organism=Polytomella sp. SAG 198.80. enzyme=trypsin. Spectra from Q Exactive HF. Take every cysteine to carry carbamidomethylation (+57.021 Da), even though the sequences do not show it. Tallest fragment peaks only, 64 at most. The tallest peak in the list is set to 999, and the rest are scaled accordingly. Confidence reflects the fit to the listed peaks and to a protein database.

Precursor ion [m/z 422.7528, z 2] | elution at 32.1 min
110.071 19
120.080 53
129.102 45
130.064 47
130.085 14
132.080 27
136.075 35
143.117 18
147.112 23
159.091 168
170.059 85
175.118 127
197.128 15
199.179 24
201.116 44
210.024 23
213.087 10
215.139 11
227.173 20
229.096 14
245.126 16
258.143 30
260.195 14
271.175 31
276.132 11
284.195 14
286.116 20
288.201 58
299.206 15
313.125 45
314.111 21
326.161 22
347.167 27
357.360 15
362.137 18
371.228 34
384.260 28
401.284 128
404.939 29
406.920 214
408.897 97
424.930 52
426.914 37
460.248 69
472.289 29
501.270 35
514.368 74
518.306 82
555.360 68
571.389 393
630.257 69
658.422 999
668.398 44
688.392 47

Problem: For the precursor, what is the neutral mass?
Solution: Take the m/z, subtract 1.00728, multiply what remains by 2, and you get 843.491 Da.

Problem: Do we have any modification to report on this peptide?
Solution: The answer is no.

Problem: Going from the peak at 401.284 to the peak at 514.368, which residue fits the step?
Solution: The step is 113.084; leucine or isoleucine (L/I) has residue mass 113.084 and matches it.

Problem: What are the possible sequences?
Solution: WSGILLR - confident, 99%

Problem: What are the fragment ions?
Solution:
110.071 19 ?
120.080 53 ?
129.102 45 ?
130.064 47 ?
130.085 14 ?
132.080 27 ?
136.075 35 ?
143.117 18 ?
147.112 23 ?
159.091 168 W immonium
170.059 85 ?
175.118 127 y(1)
197.128 15 ?
199.179 24 int(IL-CO)
201.116 44 ?
210.024 23 ?
213.087 10 ?
215.139 11 ?
227.173 20 int(IL)
229.096 14 ?
245.126 16 ?
258.143 30 int(SGI)
260.195 14 ?
271.175 31 y(2)-NH3
276.132 11 ?
284.195 14 int(GIL)
286.116 20 ?
288.201 58 y(2)
299.206 15 ?
313.125 45 b(3)-H2O
314.111 21 ?
326.161 22 ?
347.167 27 ?
357.360 15 ?
362.137 18 ?
371.228 34 int(SGIL)
384.260 28 y(3)-NH3
401.284 128 y(3)
404.939 29 ?
406.920 214 ?
408.897 97 ?
424.930 52 ?
426.914 37 ?
460.248 69 ?
472.289 29 ?
501.270 35 ?
514.368 74 y(4)
518.306 82 ?
555.360 68 ?
571.389 393 y(5)
630.257 69 ?
658.422 999 y(6)
668.398 44 ?
688.392 47 ?

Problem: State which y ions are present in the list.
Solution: y1, y2, y3, y4, y5 and y6.